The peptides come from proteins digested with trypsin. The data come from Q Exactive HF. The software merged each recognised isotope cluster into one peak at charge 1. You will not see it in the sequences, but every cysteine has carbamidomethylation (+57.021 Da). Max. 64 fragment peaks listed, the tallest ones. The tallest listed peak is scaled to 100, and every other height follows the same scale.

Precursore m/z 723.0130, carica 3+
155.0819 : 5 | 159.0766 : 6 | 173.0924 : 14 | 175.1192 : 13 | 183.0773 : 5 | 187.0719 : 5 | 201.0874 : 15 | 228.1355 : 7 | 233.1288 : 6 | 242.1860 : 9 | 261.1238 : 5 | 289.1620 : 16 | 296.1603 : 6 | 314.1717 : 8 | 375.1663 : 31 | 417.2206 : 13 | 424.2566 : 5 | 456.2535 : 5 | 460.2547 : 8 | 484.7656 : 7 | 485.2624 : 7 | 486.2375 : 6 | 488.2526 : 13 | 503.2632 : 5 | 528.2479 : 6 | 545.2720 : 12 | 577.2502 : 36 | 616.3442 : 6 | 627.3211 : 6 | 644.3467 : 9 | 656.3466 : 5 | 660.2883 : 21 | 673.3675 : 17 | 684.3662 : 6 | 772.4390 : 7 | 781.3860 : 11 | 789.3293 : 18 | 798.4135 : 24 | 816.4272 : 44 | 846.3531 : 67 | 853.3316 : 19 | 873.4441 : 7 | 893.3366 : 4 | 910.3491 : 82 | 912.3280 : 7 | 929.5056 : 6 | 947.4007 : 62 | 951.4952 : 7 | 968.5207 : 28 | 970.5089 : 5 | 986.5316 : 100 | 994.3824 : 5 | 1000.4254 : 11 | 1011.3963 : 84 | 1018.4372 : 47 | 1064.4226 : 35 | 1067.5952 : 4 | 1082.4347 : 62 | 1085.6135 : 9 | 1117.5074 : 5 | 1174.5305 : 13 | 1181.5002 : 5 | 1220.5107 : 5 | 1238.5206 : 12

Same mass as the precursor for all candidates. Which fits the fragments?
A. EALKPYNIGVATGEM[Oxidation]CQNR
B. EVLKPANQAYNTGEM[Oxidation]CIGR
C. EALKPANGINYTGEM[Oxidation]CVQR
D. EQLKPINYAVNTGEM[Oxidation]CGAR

Answer: A (EALKPYNIGVATGEM[Oxidation]CQNR). Number of matched b and y ions: 15 for A, 1 for B, 3 for C and 4 for D.

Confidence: confident
Peak labels:
175.1192	y1
289.1620	y2
417.2206	y3
577.2502	y4
853.3316	y6
910.3491	y7
1011.3963	y8
1082.4347	y9
1181.5002	y10
1238.5206	y11
201.0874	b2
314.1717	b3
816.4272	b7
929.5056	b8
986.5316	b9
660.2883	y5-CH4SO
789.3293	y6-CH4SO
846.3531	y7-CH4SO
947.4007	y8-CH4SO
994.3824	y8-NH3
1018.4372	y9-CH4SO
1064.4226	y9-H2O
1117.5074	y10-CH4SO
1174.5305	y11-CH4SO
1220.5107	y11-H2O
183.0773	b2-H2O
296.1603	b3-H2O
424.2566	b4-H2O
684.3662	b6-H2O
798.4135	b7-H2O
456.2535	b8-H2O++
968.5207	b9-H2O
484.7656	b9-H2O++
485.2624	b9-NH3++
1067.5952	b10-H2O
173.0924	a2
159.0766	int(TG)
187.0719	int(GE)
228.1355	int(NI)
233.1288	int(PY-CO)
242.1860	int(LK)
261.1238	int(PY)
375.1663	int(PYN)
488.2526	int(PYNI)
503.2632	int(KPYN)
545.2720	int(PYNIG)